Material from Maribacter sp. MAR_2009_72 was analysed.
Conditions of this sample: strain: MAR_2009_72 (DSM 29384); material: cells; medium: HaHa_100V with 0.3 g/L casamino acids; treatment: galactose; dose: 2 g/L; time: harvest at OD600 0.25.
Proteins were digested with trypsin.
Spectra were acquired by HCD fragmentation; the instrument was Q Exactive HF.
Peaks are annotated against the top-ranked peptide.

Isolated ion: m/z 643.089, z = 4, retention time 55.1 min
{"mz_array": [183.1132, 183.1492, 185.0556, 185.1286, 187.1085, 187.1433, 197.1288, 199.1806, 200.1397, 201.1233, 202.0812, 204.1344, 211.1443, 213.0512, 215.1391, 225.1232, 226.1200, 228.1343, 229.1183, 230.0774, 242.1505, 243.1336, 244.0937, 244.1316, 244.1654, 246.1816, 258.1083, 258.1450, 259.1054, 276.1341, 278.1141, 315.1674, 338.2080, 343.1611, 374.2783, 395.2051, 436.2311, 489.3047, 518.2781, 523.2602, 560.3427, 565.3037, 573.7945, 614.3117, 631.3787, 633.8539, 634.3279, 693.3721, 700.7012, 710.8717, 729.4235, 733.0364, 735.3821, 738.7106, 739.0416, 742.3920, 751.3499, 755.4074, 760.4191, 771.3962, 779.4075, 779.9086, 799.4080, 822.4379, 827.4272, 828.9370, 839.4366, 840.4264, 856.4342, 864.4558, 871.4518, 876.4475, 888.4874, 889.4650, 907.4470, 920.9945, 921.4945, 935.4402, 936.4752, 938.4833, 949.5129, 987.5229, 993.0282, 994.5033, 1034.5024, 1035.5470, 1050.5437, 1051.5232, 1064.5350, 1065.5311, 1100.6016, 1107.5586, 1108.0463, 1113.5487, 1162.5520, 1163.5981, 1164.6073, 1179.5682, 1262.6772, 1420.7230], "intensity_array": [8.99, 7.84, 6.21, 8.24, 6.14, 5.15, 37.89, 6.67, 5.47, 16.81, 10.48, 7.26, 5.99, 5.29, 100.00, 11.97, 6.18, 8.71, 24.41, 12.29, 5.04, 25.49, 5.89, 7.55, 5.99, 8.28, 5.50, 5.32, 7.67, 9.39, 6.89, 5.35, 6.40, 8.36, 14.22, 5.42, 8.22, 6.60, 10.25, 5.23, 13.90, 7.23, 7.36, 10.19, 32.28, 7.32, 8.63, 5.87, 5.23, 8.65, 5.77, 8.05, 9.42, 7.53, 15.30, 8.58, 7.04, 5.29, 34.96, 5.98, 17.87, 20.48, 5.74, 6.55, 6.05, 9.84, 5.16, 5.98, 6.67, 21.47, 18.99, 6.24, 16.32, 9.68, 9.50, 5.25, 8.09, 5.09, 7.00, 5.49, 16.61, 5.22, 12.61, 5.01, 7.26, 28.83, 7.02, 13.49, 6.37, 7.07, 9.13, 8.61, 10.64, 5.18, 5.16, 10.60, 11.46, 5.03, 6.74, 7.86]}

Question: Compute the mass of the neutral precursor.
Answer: From (m/z − 1.00728) × 4 we get 2568.327 Da.

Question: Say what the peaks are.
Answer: 246.1816 [y2 +VK], 374.2783 [y3 +K], 489.3047 [y4 +D], 560.3427 [y5 +A], 631.3787 [y6 +A], 760.4191 [y7 +E], 888.4874 [y8 +Q], 1035.5470 [y9 +F], 518.2781 [y9^2], 1163.5981 [y10 +Q], 1262.6772 [y11 +V], 1420.7230 [y13 +SA], 710.8717 [y13^2], 779.4075 [y14^2 +H], 828.9370 [y15^2 +V], 864.4558 [y16^2 +A], 920.9945 [y17^2 +L], 949.5129 [y18^2 +G], 993.0282 [y19^2 +S], 1107.5586 [y21^2 +DN], 738.7106 [y21^3], 243.1336 [b2 +EI], 871.4518 [y8-NH3], 436.2311 [y8-NH3^2], 573.7945 [y10-NH3^2], 225.1232 [b2-H2O], 338.2080 [b3-H2O], 215.1391 [a2], 185.1286 [int(LA)], 200.1397 [int(VQ-CO)], 201.1233 [int(ID-CO)], 202.0812 [int(NS)], 228.1343 [int(VQ)], 229.1183 [int(ID)], 230.0774 [int(DN)], 242.1505 [int(GLA)], 244.1316 [int(DK)], 258.1083 [int(QE)], 258.1450 [int(SGL)], 259.1054 [int(NSG)], 276.1341 [int(QF)], 315.1674 [int(ADK)], 343.1611 [int(IDN)], 395.2051 [int(AVHS)], 739.0416 [y21^3 13C], 779.9086 [y14^2 13C], 921.4945 [y17^2 13C], 1164.6073 [y10 13C]

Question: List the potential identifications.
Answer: EIIDNSGLAVHSAVQFQEAADKVK
Confidence in the match: very strong

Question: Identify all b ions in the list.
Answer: b2.

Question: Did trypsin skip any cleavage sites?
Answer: Cleavage was missed after K22, for a total of 1.